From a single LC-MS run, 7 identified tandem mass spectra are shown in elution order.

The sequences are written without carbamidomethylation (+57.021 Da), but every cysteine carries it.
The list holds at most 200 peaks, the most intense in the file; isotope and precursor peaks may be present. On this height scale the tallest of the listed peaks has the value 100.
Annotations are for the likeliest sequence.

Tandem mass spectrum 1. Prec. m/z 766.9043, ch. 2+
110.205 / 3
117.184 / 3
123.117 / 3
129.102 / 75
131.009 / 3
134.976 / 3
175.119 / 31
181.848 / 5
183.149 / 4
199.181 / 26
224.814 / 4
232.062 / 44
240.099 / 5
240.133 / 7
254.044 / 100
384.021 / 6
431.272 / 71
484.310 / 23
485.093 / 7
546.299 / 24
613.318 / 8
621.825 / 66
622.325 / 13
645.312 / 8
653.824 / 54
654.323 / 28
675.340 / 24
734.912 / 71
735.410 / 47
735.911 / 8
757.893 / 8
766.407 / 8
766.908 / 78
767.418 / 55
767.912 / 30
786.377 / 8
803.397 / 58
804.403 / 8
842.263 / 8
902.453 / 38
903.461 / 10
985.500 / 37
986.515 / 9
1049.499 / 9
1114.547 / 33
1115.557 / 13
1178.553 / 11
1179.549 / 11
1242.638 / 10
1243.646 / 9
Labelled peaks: 175.119 y1; 431.272 y3; 546.299 y4; 675.340 y5; 803.397 y6; 1049.499 y8; 1178.553 y9; 653.824 y10++; 484.310 b4; 786.377 y6-NH3; 985.500 y8-CH4SO; 1114.547 y9-CH4SO; 1242.638 y10-CH4SO; 621.825 y10-CH4SO++; 645.312 y10-NH3++; 199.181 a2; 734.912 precursor-CH4SO++; 757.893 precursor-H2O++; 766.908 precursor++; 622.325 y10-CH4SO++ iso1; 654.323 y10++ iso1; 735.410 precursor-CH4SO++ iso1; 735.911 precursor-CH4SO++ iso2; 804.403 y6 iso1; 1115.557 y9-CH4SO iso1; 1179.549 y9 iso1; 1243.646 y10-CH4SO iso1
Putative peptide: LIKEM[Oxidation]VQEDQKR, 99%
Chemical formula: C64H113N19O22S
Theoretical neutral mass: 1531.8028 Da
Bonds covered: 8 of 11
Source protein: ADP-ribosylation factor-binding protein GGA1 (GGA1, Q9UJY5)

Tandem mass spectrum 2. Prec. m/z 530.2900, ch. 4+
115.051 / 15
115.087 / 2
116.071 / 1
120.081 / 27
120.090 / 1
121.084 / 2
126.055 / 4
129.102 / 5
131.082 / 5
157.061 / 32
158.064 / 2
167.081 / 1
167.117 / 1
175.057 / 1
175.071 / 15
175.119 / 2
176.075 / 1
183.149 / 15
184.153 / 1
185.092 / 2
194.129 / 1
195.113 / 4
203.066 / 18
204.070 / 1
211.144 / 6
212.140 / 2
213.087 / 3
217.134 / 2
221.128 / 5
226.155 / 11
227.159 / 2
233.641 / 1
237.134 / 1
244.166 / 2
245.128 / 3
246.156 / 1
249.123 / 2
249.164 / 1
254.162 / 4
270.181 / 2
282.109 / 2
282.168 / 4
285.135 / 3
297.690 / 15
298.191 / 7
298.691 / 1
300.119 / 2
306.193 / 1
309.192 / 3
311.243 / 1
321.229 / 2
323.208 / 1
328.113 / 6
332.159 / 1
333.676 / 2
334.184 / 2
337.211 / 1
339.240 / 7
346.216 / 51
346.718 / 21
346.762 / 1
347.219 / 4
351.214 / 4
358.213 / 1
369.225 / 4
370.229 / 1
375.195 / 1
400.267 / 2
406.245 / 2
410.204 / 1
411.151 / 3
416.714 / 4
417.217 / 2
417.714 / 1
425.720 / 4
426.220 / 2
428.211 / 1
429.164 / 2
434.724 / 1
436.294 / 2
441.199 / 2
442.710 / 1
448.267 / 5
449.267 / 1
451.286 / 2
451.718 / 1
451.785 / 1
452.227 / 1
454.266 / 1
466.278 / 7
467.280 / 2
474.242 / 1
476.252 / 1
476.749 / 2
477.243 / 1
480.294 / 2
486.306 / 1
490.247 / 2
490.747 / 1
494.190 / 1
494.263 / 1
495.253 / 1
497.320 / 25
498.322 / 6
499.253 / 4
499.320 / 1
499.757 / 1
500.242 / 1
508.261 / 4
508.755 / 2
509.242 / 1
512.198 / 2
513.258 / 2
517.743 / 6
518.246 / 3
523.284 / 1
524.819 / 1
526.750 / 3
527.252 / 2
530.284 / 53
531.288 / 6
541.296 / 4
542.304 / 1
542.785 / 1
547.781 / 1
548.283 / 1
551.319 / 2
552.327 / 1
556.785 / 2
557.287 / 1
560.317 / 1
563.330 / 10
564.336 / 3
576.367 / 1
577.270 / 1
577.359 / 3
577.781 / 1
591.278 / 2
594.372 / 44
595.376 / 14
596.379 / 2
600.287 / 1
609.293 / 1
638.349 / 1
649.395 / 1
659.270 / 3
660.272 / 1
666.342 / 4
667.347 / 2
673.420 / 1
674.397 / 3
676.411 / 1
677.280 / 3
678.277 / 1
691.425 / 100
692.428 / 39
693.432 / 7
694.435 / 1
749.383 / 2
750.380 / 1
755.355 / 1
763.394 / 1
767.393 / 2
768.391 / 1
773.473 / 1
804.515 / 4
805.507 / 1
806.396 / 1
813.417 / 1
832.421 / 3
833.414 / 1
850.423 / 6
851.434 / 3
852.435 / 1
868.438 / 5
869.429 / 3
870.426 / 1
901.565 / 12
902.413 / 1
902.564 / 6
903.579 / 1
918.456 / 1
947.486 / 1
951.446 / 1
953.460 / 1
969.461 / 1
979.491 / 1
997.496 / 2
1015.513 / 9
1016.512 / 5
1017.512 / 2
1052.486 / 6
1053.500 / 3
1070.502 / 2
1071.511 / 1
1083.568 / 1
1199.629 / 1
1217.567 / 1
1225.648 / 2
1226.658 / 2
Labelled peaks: 244.166 y2; 400.267 y3; 497.320 y4; 249.164 y4++; 594.372 y5; 297.690 y5++; 691.425 y6; 346.216 y6++; 804.515 y7; 901.565 y8; 451.286 y8++; 524.819 y9++; 494.263 y13+++; 203.066 b2; 300.119 b3; 428.211 b4; 541.296 b5; 638.349 b6; 969.461 b9; 1070.502 b10; 1217.567 b11; 609.293 b11++; 129.102 y1-H2O; 226.155 y2-H2O; 480.294 y4-NH3; 674.397 y6-NH3; 282.109 b3-H2O; 410.204 b4-H2O; 523.284 b5-H2O; 951.446 b9-H2O; 1052.486 b10-H2O; 526.750 b10-H2O++; 600.287 b11-H2O++; 175.071 a2; 530.284 precursor++++; 167.117 int. PP-CO; 183.149 int. LP-CO; 185.092 int. DP-CO; 195.113 int. PP; 211.144 int. LP; 213.087 int. DP; 217.134 int. FP-CO; 221.128 int. TF-CO; 245.128 int. FP; 249.123 int. TF; 254.162 int. PR; 328.113 int. PDD; 339.240 int. PKL; 351.214 int. PPR; 358.213 int. FPL; 429.164 int. PDDT; 436.294 int. PKLP; 441.199 int. LPDD; 448.267 int. PPPR; 454.266 int. DPKL; 551.319 int. PKLPD; 666.342 int. PKLPDD; 677.280 int. PDDTTF; 120.081 F immonium; 121.084 F immonium iso1; 176.075 a2 iso1; 184.153 int. LP-CO iso1; 204.070 b2 iso1; 227.159 y2-H2O iso1; 298.191 y5++ iso1; 298.691 y5++ iso2; 346.718 y6++ iso1; 347.219 y6++ iso2; 449.267 int. PPPR iso1; 451.785 y8++ iso1; 498.322 y4 iso1; 527.252 b10-H2O++ iso1; 542.304 b5 iso1; 552.327 int. PKLPD iso1; 595.376 y5 iso1; 596.379 y5 iso2; 667.347 int. PKLPDD iso1; 678.277 int. PDDTTF iso1; 692.428 y6 iso1; 693.432 y6 iso2; 694.435 y6 iso3; 902.564 y8 iso1; 1071.511 b10 iso1
Putative peptide: SDPKLPDDTTFPLPPPRPK, 90%
Chemical formula: C97H152N24O29
Theoretical neutral mass: 2117.1157 Da
Bonds covered: 14 of 18
Source protein: ADP-ribosylation factor-binding protein GGA1 (GGA1, Q9UJY5)

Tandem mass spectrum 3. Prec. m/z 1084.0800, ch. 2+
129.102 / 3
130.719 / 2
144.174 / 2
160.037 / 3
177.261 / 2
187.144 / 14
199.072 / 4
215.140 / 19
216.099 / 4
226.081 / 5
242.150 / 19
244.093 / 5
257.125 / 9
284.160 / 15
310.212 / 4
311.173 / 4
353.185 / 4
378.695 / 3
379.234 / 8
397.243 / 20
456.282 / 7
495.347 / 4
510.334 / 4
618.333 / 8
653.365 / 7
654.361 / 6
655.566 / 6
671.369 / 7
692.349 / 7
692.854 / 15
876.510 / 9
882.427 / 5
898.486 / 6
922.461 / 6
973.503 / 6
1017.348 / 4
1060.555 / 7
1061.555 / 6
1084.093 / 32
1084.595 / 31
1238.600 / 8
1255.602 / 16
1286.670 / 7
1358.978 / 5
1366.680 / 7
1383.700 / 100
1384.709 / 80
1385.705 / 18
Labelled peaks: 618.333 y4; 973.503 y7; 1060.555 y8; 1286.670 y10; 1383.700 y11; 692.349 y11++; 215.140 b2; 456.282 b4; 671.369 b6; 129.102 y1-H2O; 1366.680 y11-NH3; 310.212 b3-H2O; 653.365 b6-H2O; 187.144 a2; 216.099 int. QS; 242.150 int. LQ; 257.125 int. QQ; 1061.555 y8 iso1; 1384.709 y11 iso1; 1385.705 y11 iso2
Putative peptide: TLLQQSLPPESQQVRWEK, 90%
Chemical formula: C96H155N27O30
Theoretical neutral mass: 2166.1433 Da
Bonds covered: 8 of 17
Source protein: ADP-ribosylation factor-binding protein GGA1 (GGA1, Q9UJY5)

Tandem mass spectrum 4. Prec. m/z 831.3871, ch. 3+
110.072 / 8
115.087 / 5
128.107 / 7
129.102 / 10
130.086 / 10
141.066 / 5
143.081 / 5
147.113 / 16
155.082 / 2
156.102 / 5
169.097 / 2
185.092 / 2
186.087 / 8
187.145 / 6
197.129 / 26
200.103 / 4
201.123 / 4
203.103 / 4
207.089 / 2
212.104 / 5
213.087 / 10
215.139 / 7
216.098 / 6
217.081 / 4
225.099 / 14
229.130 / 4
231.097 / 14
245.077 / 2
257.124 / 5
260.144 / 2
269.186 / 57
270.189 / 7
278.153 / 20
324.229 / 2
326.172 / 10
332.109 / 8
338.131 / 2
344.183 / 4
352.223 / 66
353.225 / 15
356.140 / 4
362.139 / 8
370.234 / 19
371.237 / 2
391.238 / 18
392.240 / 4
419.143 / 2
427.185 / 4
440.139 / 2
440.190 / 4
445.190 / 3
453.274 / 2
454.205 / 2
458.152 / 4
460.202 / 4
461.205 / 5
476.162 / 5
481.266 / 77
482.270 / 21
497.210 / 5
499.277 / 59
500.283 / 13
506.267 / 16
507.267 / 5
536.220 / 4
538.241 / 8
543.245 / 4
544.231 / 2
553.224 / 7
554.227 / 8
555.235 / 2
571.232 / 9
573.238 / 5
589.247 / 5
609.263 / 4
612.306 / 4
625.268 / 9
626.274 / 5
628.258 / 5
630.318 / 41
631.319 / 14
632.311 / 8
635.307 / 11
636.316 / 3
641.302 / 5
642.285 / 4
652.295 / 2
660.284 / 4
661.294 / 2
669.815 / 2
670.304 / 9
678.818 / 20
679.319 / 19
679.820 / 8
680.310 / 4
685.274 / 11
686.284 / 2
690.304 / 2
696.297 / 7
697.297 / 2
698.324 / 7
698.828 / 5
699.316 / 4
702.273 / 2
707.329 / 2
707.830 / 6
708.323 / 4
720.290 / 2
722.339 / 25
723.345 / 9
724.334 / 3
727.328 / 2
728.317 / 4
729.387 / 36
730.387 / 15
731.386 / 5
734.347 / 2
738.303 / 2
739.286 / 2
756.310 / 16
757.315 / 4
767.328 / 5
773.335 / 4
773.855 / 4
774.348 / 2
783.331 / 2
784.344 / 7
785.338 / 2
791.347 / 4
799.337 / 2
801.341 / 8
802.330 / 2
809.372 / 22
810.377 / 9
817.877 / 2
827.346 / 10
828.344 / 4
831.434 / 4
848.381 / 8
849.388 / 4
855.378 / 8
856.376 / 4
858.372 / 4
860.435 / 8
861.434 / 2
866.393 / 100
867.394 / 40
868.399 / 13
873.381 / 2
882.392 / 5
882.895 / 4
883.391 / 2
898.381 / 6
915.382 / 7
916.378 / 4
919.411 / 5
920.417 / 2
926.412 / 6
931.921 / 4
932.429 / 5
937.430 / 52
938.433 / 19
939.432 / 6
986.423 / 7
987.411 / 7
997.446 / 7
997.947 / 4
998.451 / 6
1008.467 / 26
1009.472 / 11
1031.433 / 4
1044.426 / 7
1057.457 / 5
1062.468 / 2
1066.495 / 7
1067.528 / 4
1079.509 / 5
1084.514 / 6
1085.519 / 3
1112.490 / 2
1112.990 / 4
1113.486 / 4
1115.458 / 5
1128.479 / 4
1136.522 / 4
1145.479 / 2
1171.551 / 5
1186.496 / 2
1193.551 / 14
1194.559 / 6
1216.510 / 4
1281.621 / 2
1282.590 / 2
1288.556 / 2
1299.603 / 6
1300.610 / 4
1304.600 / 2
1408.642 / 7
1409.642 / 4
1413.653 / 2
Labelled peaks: 147.113 y1; 278.153 y2; 391.238 y3; 506.267 y4; 635.307 y5; 722.339 y6; 809.372 y7; 866.393 y8; 937.430 y9; 1008.467 y10; 1079.509 y11; 1136.522 y12; 1193.551 y13; 1408.642 y15; 882.392 y18++; 931.921 y19++; 997.446 y20++; 1112.490 y22++; 156.102 b1; 269.186 b2; 370.234 b3; 499.277 b4; 630.318 b5; 729.387 b6; 860.435 b7; 1084.514 b9; 1171.551 b10; 1299.603 b11; 678.818 b12++; 1413.653 b13; 707.329 b13++; 129.102 y1-H2O; 130.086 y1-NH3; 260.144 y2-H2O; 848.381 y8-H2O; 652.295 y14-H2O++; 873.381 y18-H2O++; 352.223 b3-H2O; 481.266 b4-H2O; 612.306 b5-H2O; 1282.590 b11-NH3; 641.302 b11-H2O++; 669.815 b12-H2O++; 670.304 b12-NH3++; 698.324 b13-H2O++; 128.107 a1; 115.087 int. AA-CO; 143.081 int. AA; 186.087 int. QG; 187.145 int. LT-CO; 197.129 int. LT-H2O; 200.103 int. GAA; 203.103 int. TE-CO; 207.089 int. SH-H2O; 213.087 int. TE-H2O; 215.139 int. LT; 216.098 int. SQ; 217.081 int. SE; 225.099 int. SH; 231.097 int. TE; 245.077 int. ED; 257.124 int. GGAA; 326.172 int. LTE-H2O; 332.109 int. SED; 338.131 int. MSH-H2O; 344.183 int. LTE; 356.140 int. MSH; 362.139 int. TEM; 419.143 int. SSED; 440.190 int. SHSQ; 461.205 int. TEMV; 110.072 H immonium; 270.189 b2 iso1; 353.225 b3-H2O iso1; 371.237 b3 iso1; 392.240 y3 iso1; 482.270 b4-H2O iso1; 500.283 b4 iso1; 507.267 y4 iso1; 631.319 b5 iso1; 636.316 y5 iso1; 679.319 b12++ iso1; 679.820 b12++ iso2; 698.828 b13-H2O++ iso1; 723.345 y6 iso1; 730.387 b6 iso1; 731.386 b6 iso2; 810.377 y7 iso1; 849.388 y8-H2O iso1; 861.434 b7 iso1; 867.394 y8 iso1; 868.399 y8 iso2; 882.895 y18++ iso1; 883.391 y18++ iso2; 932.429 y19++ iso1; 938.433 y9 iso1; 939.432 y9 iso2; 997.947 y20++ iso1; 998.451 y20++ iso2; 1009.472 y10 iso1; 1085.519 b9 iso1; 1112.990 y22++ iso1; 1113.486 y22++ iso2; 1194.559 y13 iso1; 1300.610 b11 iso1; 1409.642 y15 iso1
Putative peptide: [Acetyl]-LLTEMVMSHSQGGAAAGSSEDLMK, 99%
Chemical formula: C102H170N28O38S3
Theoretical neutral mass: 2491.1393 Da
Bonds covered: 22 of 23
Source protein: ADP-ribosylation factor-binding protein GGA1 (GGA1, Q9UJY5)

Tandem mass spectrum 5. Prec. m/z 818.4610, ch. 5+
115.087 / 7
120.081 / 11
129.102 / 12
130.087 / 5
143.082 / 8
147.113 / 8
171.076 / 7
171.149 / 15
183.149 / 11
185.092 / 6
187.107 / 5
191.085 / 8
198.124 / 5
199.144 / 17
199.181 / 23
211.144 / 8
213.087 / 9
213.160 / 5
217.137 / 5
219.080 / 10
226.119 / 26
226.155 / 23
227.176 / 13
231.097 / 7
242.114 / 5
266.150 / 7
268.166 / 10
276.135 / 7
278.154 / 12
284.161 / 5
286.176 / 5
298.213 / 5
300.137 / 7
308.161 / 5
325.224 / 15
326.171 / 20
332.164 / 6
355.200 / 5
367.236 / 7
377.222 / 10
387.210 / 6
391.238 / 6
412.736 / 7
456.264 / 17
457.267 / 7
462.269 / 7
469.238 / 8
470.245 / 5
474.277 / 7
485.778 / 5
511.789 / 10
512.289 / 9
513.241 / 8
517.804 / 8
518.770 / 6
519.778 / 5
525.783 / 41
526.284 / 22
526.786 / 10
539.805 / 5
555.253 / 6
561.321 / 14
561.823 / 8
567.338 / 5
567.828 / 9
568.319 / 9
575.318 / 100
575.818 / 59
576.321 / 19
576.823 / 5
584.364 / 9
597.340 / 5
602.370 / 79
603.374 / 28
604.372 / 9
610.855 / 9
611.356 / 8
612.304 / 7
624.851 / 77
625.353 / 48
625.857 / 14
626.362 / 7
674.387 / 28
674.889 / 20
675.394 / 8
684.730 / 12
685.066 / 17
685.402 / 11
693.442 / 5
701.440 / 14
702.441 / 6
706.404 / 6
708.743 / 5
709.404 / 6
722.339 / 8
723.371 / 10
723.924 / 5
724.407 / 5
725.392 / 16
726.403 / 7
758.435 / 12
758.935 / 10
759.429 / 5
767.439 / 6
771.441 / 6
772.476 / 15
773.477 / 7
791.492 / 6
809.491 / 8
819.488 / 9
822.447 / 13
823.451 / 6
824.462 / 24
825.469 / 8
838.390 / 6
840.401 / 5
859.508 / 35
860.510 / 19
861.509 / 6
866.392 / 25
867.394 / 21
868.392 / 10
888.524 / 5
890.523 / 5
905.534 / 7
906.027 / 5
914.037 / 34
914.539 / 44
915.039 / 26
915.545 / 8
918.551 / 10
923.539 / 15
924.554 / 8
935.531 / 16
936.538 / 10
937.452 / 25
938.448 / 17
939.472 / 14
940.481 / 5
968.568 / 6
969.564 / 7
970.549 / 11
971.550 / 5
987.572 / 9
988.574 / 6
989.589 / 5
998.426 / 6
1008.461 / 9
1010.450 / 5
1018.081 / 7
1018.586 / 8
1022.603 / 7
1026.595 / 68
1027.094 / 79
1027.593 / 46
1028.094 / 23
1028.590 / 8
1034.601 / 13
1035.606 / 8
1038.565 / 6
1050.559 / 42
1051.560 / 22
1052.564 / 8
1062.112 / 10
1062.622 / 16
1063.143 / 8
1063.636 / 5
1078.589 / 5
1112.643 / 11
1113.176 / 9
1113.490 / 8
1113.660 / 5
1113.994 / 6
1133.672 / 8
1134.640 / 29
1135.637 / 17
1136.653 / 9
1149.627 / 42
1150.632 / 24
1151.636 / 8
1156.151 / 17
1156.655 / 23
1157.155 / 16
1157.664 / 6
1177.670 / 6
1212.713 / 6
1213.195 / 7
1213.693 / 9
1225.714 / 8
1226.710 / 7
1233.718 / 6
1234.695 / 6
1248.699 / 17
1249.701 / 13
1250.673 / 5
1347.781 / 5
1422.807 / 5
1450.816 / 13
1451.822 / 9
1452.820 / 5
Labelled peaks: 147.113 y1; 278.154 y2; 377.222 y3; 602.370 y5; 701.440 y6; 772.476 y7; 859.508 y8; 987.572 y9; 1134.640 y10; 914.037 y16++; 1026.595 y18++; 684.730 y18+++; 1062.112 y19++; 1112.643 y20++; 1156.151 y21++; 213.087 b2; 326.171 b3; 469.238 b9++; 1050.559 b10; 525.783 b10++; 1149.627 b11; 575.318 b11++; 1248.699 b12; 624.851 b12++; 674.387 b13++; 723.924 b14++; 767.439 b15++; 129.102 y1-H2O; 130.087 y1-NH3; 969.564 y9-H2O; 970.549 y9-NH3; 485.778 y9-NH3++; 1018.081 y18-NH3++; 308.161 b3-H2O; 758.435 b15-H2O++; 185.092 a2; 171.149 int. VV-CO; 183.149 int. PL-CO; 187.107 int. VS; 191.085 int. SM-CO; 198.124 int. PQ-CO; 199.144 int. VV; 211.144 int. PL; 213.160 int. VL; 219.080 int. SM; 226.119 int. PQ; 226.155 int. PK; 268.166 int. LPG; 276.135 int. FQ; 286.176 int. VVS; 298.213 int. VVV; 325.224 int. VPK; 332.164 int. SML; 355.200 int. SAVP; 456.264 int. PKVM; 513.241 int. PGRSD; 693.442 int. PIRNIV; 706.404 int. PQPIRN; 120.081 F immonium; 457.267 int. PKVM iso1; 526.284 b10++ iso1; 526.786 b10++ iso2; 575.818 b11++ iso1; 576.321 b11++ iso2; 576.823 b11++ iso3; 603.374 y5 iso1; 604.372 y5 iso2; 625.353 b12++ iso1; 625.857 b12++ iso2; 626.362 b12++ iso3; 674.889 b13++ iso1; 675.394 b13++ iso2; 685.066 y18+++ iso1; 685.402 y18+++ iso2; 702.441 y6 iso1; 758.935 b15-H2O++ iso1; 773.477 y7 iso1; 860.510 y8 iso1; 861.509 y8 iso2; 914.539 y16++ iso1; 915.039 y16++ iso2; 915.545 y16++ iso3; 971.550 y9-NH3 iso1; 988.574 y9 iso1; 1018.586 y18-NH3++ iso1; 1027.094 y18++ iso1; 1027.593 y18++ iso2; 1028.094 y18++ iso3; 1051.560 b10 iso1; 1052.564 b10 iso2; 1062.622 y19++ iso1; 1135.637 y10 iso1; 1150.632 b11 iso1; 1151.636 b11 iso2; 1156.655 y21++ iso1; 1157.155 y21++ iso2; 1157.664 y21++ iso3; 1249.701 b12 iso1
Putative peptide: DPLPGRSDVLVVVVSMLSTAPQPIRNIVFQSAVPKVMK, 95%
Chemical formula: C184H311N49O51S2
Theoretical neutral mass: 4087.2690 Da
Bonds covered: 23 of 37
Source protein: ADP-ribosylation factor-binding protein GGA1 (GGA1, Q9UJY5)

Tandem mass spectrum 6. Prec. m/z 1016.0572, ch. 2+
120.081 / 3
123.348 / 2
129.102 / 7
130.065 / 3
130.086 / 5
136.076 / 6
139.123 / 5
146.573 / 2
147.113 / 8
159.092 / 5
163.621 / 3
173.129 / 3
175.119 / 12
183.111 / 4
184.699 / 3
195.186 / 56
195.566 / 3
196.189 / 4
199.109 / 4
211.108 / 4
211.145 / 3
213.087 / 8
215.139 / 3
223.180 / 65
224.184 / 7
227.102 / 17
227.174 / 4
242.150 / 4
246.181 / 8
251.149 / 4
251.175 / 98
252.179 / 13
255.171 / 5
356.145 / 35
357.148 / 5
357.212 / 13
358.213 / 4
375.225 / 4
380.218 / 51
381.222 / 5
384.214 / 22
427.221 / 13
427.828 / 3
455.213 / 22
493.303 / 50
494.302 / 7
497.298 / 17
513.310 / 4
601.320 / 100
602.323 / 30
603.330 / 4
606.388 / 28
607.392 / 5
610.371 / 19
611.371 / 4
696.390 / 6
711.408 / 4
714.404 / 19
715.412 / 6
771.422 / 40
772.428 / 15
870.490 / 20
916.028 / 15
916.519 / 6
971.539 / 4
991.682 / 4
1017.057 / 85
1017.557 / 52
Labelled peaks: 147.113 y1; 246.181 y2; 375.225 y3; 601.320 y5; 714.404 y6; 771.422 y7; 870.490 y8; 971.539 y9; 129.102 y1-H2O; 130.086 y1-NH3; 357.212 y3-H2O; 696.390 y6-H2O; 251.175 b2-H2O; 380.218 b3-H2O; 493.303 b4-H2O; 606.388 b5-H2O; 199.109 int. PE-CO; 211.145 int. LP; 227.102 int. PE; 227.174 int. LL; 356.145 int. PEE; 455.213 int. PEEV; 136.076 Y immonium; 159.092 W immonium; 252.179 b2-H2O iso1; 357.148 int. PEE iso1; 358.213 y3-H2O iso1; 381.222 b3-H2O iso1; 494.302 b4-H2O iso1; 602.323 y5 iso1; 603.330 y5 iso2; 607.392 b5-H2O iso1; 715.412 y6 iso1; 772.428 y7 iso1
Putative peptide: [Acetyl]-ILELLYSWTVGLPEEVK, 99%
Chemical formula: C97H151N19O28
Theoretical neutral mass: 2030.0976 Da
Bonds covered: 8 of 16
Source protein: ADP-ribosylation factor-binding protein GGA1 (GGA1, Q9UJY5)

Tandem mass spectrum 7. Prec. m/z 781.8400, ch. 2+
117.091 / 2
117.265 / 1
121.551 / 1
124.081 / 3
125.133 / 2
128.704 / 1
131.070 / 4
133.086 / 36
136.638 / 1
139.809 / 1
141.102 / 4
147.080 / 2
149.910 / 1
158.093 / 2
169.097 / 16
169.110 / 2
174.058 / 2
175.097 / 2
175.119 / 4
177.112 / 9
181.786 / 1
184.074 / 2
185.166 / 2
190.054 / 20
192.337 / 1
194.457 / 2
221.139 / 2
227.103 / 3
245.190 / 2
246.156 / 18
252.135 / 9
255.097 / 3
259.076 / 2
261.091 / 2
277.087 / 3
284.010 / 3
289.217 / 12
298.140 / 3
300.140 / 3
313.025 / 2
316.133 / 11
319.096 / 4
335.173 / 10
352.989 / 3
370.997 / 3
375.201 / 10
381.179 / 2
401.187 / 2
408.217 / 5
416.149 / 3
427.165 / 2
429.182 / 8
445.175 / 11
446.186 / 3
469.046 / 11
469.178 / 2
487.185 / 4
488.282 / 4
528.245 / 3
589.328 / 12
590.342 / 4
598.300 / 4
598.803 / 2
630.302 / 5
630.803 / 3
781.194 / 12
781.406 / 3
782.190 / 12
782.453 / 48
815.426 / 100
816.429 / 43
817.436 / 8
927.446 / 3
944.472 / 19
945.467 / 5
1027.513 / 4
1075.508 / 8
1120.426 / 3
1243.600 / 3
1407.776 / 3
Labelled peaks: 175.119 y1; 246.156 y2; 375.201 y3; 488.282 y4; 589.328 y5; 815.426 y7; 408.217 y7++; 944.472 y8; 1075.508 y9; 1243.600 y11; 158.093 y1-NH3; 927.446 y8-NH3; 141.102 int. PA-CO; 169.097 int. PA; 227.103 int. EP; 261.091 int. ME; 298.140 int. EPA; 300.140 int. PAM; 429.182 int. EPAM; 487.185 int. MEPE; 816.429 y7 iso1; 817.436 y7 iso2; 945.467 y8 iso1
Putative peptide: [Carbamyl]-M[Oxidation]EPAMEPETLEAR, 85%; none of these, 15%
Chemical formula: C63H103N17O25S2
Theoretical neutral mass: 1561.6752 Da
Bonds covered: 9 of 12
Source protein: ADP-ribosylation factor-binding protein GGA1 (GGA1, Q9UJY5)

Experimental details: In terms of species, the sample is from Homo sapiens. Proteins were subjected to digestion with trypsin. Ions fragmented via HCD.